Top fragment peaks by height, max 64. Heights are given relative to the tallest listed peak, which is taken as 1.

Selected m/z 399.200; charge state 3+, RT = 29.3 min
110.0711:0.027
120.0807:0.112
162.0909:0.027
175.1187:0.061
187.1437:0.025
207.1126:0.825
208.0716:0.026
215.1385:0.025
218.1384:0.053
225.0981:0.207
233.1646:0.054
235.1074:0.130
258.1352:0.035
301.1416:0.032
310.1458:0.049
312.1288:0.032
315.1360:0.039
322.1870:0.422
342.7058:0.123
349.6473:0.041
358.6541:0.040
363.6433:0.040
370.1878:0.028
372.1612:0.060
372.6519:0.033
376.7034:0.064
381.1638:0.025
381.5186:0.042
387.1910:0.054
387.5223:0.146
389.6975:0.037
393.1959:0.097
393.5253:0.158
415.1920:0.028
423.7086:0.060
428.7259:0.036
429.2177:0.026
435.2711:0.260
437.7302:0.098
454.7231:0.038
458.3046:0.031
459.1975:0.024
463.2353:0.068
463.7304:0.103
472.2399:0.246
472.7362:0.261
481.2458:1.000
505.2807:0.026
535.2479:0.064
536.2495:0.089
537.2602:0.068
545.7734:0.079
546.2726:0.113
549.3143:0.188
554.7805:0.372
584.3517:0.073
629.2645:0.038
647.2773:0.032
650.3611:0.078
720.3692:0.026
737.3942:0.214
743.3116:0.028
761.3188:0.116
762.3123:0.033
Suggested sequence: SFSHSTNLFR
Match confidence: 99%
Calculated monoisotopic mass: 1194.5782 Da
Share of listed intensity explained: 77%
Ion assignments:
Imm-H 110.0711
Imm-F 120.0807
y1 175.1187
a2 207.1126
y3 2+ 218.1384
internal SH 225.0981
b2 235.1074
internal SHS 312.1288
b6-H2O 2+ 315.1360
y2 322.1870
y9 3+ 370.1878
b7-H2O 2+ 372.1612
b7-NH3 2+ 372.6519
b7 2+ 381.1638
precursor-H2O 3+ 393.1959
precursor-NH3 3+ 393.5253
y7-H2O 2+ 428.7259
y7-NH3 2+ 429.2177
y3 435.2711
y7 2+ 437.7302
b4 459.1975
y8-H2O 2+ 472.2399
y8-NH3 2+ 472.7362
y8 2+ 481.2458
y9-H2O 2+ 545.7734
y4 549.3143
y9 2+ 554.7805
b6-H2O 629.2645
b6 647.2773
y5 650.3611
y6-NH3 720.3692
y6 737.3942
b7-H2O 743.3116
b7 761.3188

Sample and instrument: How were the ions fragmented? By HCD. The peptides are synthetic standards.